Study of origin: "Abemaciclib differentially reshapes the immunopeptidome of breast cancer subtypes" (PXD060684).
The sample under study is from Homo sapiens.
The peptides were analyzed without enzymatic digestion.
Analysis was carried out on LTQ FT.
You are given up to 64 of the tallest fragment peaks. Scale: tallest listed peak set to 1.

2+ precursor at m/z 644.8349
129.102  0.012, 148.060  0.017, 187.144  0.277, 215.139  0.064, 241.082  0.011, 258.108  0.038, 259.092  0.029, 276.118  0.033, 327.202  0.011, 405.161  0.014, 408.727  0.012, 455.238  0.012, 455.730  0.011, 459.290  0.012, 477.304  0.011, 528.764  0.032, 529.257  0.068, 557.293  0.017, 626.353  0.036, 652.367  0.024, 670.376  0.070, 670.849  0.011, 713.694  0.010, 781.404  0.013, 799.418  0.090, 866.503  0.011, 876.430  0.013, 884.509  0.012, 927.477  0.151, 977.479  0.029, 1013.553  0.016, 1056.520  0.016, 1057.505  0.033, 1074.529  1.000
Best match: TLPTKETIEQE
Probability: 99%
PTMs: none
Elemental formula: C55H93N13O22
Calculated monoisotopic mass: 1287.6558 Da
Precursor error: -0.4 ppm
Cleavages seen: 7 of 10
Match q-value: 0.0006
Measured neutral mass: 1287.655 Da
Order not fixed by the main ion series: T1-L2, K5-E6, T7-I8
Identified fragments: 148.06 (y(1)); 187.14 (a(2)); 215.14 (b(2)); 258.11 (y(2)-H2O); 259.09 (y(2)-NH3); 276.12 (y(2)); 327.20 (int PTK); 405.16 (y(3)); 528.76 (y(9)-H2O^2); 529.26 (y(9)-NH3^2); 557.29 (int PTKET); 652.37 (b(6)-H2O); 670.38 (b(6)); 866.50 (b(8)-H2O); 876.43 (y(7)); 884.51 (b(8)); 977.48 (y(8)); 1013.55 (b(9)); 1056.52 (y(9)-H2O); 1057.51 (y(9)-NH3); 1074.53 (y(9))